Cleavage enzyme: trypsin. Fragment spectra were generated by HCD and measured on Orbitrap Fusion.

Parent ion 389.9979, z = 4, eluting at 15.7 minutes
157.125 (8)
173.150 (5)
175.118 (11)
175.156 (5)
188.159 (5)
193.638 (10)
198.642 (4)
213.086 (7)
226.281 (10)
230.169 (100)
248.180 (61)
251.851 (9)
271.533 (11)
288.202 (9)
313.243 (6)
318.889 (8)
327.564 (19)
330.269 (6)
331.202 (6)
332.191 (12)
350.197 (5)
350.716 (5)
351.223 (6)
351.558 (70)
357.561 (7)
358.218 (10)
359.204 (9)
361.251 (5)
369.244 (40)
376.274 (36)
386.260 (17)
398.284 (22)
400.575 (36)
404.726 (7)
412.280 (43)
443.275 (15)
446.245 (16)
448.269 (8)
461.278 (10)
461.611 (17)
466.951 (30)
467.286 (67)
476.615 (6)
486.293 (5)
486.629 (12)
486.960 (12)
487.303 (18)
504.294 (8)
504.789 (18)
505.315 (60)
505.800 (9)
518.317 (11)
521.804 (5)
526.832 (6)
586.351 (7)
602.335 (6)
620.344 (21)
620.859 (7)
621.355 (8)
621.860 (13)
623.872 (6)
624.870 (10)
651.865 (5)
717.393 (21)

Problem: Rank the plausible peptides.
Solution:
1. [+229.1629]-RPK[+229.1629]PDEK[+229.1629]: good

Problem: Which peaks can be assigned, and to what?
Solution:
- 230.169: whole tag
- 351.558: b5^3
- 505.315: y2
- 412.280: b3-NH3^2
- 376.274: y1
- 620.344: y3
- 717.393: y4
- 487.303: y2-H2O
- 518.317: b5-NH3^2
- 193.638: b1^2
- 359.204: y4^2
- 586.351: y6^2
- 526.832: b5^2
- 602.335: y3-H2O
- 350.197: y4-H2O^2

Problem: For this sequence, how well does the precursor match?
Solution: The calculated m/z equals 389.9986; accordingly, the error equals -1.9 ppm.

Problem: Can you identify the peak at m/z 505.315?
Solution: For m/z 505.315, the assignment is y2: the last 2 residues (EK), charge 1+.

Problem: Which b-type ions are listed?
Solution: b1 and b5.

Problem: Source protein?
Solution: Ornithine decarboxylase (ODC1, P11926), residues 343 to 349.